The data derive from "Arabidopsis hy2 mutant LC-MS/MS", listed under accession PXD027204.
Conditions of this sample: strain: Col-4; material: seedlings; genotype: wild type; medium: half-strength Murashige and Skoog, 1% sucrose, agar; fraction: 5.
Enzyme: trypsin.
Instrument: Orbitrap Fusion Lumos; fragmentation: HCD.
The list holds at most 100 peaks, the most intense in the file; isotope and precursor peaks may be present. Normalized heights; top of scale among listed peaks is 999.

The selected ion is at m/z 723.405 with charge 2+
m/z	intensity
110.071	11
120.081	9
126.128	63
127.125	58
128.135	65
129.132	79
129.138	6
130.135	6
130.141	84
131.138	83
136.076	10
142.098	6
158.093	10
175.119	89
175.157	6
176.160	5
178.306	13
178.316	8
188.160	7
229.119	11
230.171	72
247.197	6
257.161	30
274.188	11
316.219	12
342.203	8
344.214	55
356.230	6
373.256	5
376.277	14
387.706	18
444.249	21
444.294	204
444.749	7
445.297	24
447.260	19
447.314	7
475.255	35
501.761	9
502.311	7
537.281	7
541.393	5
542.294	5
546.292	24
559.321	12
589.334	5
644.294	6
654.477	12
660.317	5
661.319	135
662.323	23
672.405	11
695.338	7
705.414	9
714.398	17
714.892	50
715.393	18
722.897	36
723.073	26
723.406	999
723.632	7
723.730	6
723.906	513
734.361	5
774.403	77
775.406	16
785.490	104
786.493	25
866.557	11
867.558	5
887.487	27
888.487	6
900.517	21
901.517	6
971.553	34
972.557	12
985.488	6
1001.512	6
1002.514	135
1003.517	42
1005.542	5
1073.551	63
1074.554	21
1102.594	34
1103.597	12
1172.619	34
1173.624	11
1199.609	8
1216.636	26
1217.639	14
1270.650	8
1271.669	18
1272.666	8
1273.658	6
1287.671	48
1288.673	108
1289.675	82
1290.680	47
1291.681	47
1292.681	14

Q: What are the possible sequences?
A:
  [+229.1629]-NMADLLDAVVR | high, 99%

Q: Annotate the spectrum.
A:
  126.128 reporter
  127.125 reporter
  128.135 reporter
  129.132 reporter
  129.138 reporter
  130.135 reporter
  130.141 reporter
  131.138 reporter
  158.093 y1-NH3
  175.119 y1
  229.119 internal DL
  230.171 tag ion
  257.161 y2-NH3
  274.188 y2
  316.219 a1
  342.203 internal DLL
  344.214 b1
  356.230 y3-NH3
  373.256 y3
  444.294 y4
  445.297 y4 isotope
  447.260 a2
  475.255 b2
  542.294 y5-NH3
  546.292 b3
  559.321 y5
  644.294 b4-NH3
  661.319 b4
  662.323 b4 isotope
  672.405 y6
  714.398 parent-H2O++
  714.892 parent-NH3++
  715.393 parent-NH3++ isotope
  723.406 parent++
  723.906 parent++ isotope
  774.403 b5
  775.406 b5 isotope
  785.490 y7
  786.493 y7 isotope
  887.487 b6
  888.487 b6 isotope
  900.517 y8
  901.517 y8 isotope
  971.553 y9
  972.557 y9 isotope
  985.488 b7-NH3
  1002.514 b7
  1003.517 b7 isotope
  1073.551 b8
  1074.554 b8 isotope
  1102.594 y10
  1103.597 y10 isotope
  1172.619 b9
  1173.624 b9 isotope

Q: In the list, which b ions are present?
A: b1, b2, b3, b4, b5, b6, b7, b8 and b9.

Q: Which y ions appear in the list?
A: y1, y2, y3, y4, y5, y6, y7, y8, y9 and y10.